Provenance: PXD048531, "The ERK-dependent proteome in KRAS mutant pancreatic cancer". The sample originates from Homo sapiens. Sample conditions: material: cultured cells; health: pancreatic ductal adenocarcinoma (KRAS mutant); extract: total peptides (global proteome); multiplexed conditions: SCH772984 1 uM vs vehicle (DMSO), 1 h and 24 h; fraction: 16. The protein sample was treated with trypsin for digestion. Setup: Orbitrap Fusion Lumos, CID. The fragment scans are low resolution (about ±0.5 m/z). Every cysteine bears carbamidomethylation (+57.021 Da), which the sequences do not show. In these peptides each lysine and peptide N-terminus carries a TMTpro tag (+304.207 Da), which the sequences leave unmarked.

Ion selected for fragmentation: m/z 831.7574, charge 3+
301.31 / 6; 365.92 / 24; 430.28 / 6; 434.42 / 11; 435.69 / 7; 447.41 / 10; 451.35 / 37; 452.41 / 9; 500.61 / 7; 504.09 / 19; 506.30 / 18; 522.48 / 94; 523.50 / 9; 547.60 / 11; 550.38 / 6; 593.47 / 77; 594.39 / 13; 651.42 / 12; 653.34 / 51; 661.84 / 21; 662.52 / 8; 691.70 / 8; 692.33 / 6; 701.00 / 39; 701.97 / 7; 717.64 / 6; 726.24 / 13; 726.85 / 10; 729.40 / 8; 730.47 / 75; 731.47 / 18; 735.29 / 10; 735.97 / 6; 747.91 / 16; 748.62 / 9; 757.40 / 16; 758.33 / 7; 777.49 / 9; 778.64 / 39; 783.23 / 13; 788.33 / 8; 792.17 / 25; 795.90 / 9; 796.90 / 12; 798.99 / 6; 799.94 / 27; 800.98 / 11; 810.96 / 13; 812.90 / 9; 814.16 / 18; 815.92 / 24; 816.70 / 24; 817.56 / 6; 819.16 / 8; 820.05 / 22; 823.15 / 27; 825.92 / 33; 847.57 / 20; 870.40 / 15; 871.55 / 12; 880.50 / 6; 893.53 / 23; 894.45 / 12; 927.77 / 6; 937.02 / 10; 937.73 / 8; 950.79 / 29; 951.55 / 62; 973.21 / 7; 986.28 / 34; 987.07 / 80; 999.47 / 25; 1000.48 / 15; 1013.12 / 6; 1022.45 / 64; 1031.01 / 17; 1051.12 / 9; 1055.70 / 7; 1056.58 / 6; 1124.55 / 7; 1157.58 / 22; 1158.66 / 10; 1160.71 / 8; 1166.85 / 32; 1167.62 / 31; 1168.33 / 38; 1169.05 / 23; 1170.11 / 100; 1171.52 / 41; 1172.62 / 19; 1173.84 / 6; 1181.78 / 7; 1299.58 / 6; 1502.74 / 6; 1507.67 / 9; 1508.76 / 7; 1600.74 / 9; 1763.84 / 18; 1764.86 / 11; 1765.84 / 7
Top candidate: ECYLEGDQTSLYHAAK
ID confidence: high
Could also be: none close
Elemental formula: C97[13C]14H171N23[15N]4O35S
Error: +0.0 ppm
Intensity explained: 44%
Bond coverage: 12 of 15
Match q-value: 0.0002
From protein: Vacuolar protein sorting-associated protein 33A (VPS33A, Q96AX1)
Location: 162-177
Observed mass: 2492.250 Da
Order taken from the database: E1-Y3, G6-D7
Identified fragments:
m/z 365.92: y_4^2
m/z 447.41: y_5^2
m/z 451.35: y_1
m/z 452.41: y_1 iso1
m/z 504.09: y_6^2
m/z 522.48: y_2
m/z 523.50: y_2 iso1
m/z 547.60: y_7^2
m/z 593.47: y_3
m/z 661.84: y_9^2
m/z 701.00: b_9^2
m/z 729.40: a_3
m/z 730.47: y_4
m/z 731.47: y_4 iso1
m/z 747.91: y_11^2
m/z 757.40: b_3
m/z 758.33: b_3 iso1
m/z 812.90: y_12^2
m/z 825.92: p-H2O^3
m/z 870.40: b_4
m/z 893.53: y_5
m/z 894.45: y_5 iso1
m/z 950.79: y_14^2 or b_13^2
m/z 986.28: b_14^2
m/z 999.47: b_5
m/z 1000.48: b_5 iso1
m/z 1013.12: b_15-H2O^2
m/z 1022.45: b_15^2
m/z 1171.52: b_7
m/z 1172.62: b_7 iso1
m/z 1299.58: b_8
m/z 1600.74: b_11
m/z 1763.84: b_12
m/z 1764.86: b_12 iso1